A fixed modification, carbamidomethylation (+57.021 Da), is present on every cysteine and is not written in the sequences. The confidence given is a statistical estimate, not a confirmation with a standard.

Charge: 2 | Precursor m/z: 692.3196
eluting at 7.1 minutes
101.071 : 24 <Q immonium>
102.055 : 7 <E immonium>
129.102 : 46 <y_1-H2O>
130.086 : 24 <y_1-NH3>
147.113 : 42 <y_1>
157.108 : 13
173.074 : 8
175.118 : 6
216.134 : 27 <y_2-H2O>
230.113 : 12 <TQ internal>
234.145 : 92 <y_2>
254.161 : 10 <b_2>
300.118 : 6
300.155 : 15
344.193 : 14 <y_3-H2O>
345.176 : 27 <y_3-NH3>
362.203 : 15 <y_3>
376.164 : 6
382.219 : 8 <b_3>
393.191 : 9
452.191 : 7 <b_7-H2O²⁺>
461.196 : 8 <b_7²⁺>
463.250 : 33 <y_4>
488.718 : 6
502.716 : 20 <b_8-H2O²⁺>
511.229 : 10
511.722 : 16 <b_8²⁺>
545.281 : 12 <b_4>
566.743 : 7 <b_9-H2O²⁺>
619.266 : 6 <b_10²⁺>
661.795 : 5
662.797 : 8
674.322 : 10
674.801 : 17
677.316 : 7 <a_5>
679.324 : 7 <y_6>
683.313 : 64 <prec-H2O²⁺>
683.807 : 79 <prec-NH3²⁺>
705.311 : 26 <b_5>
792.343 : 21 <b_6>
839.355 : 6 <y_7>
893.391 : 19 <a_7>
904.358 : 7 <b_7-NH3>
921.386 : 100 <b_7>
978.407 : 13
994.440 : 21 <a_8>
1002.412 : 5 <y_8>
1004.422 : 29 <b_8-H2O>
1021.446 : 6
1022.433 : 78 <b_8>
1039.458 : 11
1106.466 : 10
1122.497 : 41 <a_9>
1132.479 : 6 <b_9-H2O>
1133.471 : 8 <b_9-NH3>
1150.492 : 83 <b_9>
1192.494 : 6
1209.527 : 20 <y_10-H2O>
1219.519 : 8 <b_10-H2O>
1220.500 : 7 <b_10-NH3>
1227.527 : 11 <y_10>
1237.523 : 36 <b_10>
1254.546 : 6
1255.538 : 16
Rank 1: RPQYCSETQSK
ID confidence: 99%
Alternatives: nothing close
Modifications: only the fixed ones
Formula: C56H90N18O21S
Monoisotopic mass: 1382.6249 Da
Intensity explained: 86%
Cleavages seen: 10 of 10
Protein's organism: Homo sapiens

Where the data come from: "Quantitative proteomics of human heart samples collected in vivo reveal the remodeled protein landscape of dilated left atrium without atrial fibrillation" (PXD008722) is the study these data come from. Taxon: Homo sapiens. The sample: material: right atrium biopsy; clinical group: mitral valve regurgitation; fraction: 9. The digesting enzyme was trypsin. Note that the data were acquired on Q Exactive with HCD fragmentation.